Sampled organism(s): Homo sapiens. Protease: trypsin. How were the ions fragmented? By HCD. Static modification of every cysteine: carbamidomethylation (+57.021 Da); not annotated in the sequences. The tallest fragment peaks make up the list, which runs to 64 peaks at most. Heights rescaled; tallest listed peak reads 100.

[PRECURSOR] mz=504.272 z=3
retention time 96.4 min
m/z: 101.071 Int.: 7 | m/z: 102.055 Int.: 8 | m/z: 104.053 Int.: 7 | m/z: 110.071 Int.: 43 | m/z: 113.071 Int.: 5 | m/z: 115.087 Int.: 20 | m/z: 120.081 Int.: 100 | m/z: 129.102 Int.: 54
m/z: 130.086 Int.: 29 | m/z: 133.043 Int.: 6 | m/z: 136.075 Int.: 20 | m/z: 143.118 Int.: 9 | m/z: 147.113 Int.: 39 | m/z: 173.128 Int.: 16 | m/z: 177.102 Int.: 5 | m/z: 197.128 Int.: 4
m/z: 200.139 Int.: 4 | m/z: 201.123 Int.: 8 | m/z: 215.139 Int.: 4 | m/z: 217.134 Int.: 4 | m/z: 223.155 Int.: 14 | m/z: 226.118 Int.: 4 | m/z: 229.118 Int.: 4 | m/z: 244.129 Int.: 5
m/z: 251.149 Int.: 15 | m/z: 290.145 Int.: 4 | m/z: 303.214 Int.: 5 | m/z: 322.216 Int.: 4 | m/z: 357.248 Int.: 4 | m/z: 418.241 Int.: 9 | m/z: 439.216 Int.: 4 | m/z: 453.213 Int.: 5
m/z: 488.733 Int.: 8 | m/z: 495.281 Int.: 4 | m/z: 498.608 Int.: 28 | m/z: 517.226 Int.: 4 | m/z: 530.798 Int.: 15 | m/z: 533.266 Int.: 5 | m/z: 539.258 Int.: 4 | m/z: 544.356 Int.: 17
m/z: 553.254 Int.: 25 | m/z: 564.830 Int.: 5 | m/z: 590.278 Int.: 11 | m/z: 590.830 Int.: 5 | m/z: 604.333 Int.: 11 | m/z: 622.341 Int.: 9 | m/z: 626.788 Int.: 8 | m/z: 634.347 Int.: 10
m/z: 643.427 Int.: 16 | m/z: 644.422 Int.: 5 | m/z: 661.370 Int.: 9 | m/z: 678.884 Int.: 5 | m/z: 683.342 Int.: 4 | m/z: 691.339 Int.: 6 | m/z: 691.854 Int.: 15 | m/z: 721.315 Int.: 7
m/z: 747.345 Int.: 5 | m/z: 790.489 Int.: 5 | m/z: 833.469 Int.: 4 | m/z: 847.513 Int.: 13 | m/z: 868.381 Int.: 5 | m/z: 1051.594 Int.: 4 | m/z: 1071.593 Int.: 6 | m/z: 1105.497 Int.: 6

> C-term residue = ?
K, that is, lysine.

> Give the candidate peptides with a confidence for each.
- KDSEGFGFVLRGAK (confidence 99%)

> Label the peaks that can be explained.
{"imm. E": 102.055, "imm. F": 120.081, "y1-H2O": 129.102, "y1-NH3": 130.086, "y1": 147.113, "y2-H2O": 200.139, "y2-NH3": 201.123, "b2-H2O": 226.118, "b2": 244.129, "y6 2+": 322.216, "b5": 517.226, "y5": 544.356, "y11 2+": 590.830, "y12 2+": 634.347, "y6": 643.427, "y13-NH3 2+": 683.342, "y13 2+": 691.854, "b7": 721.315, "y7": 790.489, "y8": 847.513, "b8": 868.381, "y10": 1051.594}

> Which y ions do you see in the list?
y1, y5, y6, y7, y8, y10, y11, y12 and y13.

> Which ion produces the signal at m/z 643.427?
m/z 643.427: y6, the last 6 residues (VLRGAK), charge 1+.

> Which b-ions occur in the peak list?
b2, b5, b7 and b8.